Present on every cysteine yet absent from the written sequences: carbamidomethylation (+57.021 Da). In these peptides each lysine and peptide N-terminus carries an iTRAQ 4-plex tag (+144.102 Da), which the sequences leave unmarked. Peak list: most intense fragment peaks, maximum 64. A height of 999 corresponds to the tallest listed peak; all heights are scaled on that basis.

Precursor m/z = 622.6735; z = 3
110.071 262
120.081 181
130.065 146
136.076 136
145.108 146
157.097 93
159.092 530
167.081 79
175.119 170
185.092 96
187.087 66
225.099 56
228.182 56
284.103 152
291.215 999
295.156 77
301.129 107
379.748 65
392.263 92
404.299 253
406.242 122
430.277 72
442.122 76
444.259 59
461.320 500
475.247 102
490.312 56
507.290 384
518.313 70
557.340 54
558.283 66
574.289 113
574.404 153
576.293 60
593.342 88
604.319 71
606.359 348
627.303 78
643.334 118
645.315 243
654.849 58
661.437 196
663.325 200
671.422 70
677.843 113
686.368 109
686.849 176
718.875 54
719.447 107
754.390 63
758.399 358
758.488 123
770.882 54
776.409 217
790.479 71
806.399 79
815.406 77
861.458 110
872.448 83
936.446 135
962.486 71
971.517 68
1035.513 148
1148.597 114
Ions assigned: 291.215 = y1 +K, 406.242 = y2 +D, 507.290 = y3 +T, 606.359 = y4 +V, 719.447 = y5 +L, 790.479 = y6 +A, 475.247 = b3 +QAM, 576.293 = b4 +T, 663.325 = b5 +S, 776.409 = b6 +I, 962.486 = b7 +W, 593.342 = y9-18^2+, 558.283 = b4-18, 645.315 = b5-18, 758.399 = b6-18, 301.129 = int WN, 159.092 = imm W, 145.108 = tag ion
Call: QAMTSIWNALVTDK
Estimated probability: 0.99
Mods: only the fixed ones | Error: +1.4 ppm | Matched intensity: 45% | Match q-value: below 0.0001 | Measured neutral mass: 1864.999 Da | Order taken from the database: Q1-M3

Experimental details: Species sampled: Mus musculus. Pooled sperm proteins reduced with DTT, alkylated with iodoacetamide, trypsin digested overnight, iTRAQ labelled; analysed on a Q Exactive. Experimental condition: material: sperm; itraq mix: Cmtm4 knockout and wild type. Proteolysis was carried out with trypsin. Spectra from Q Exactive.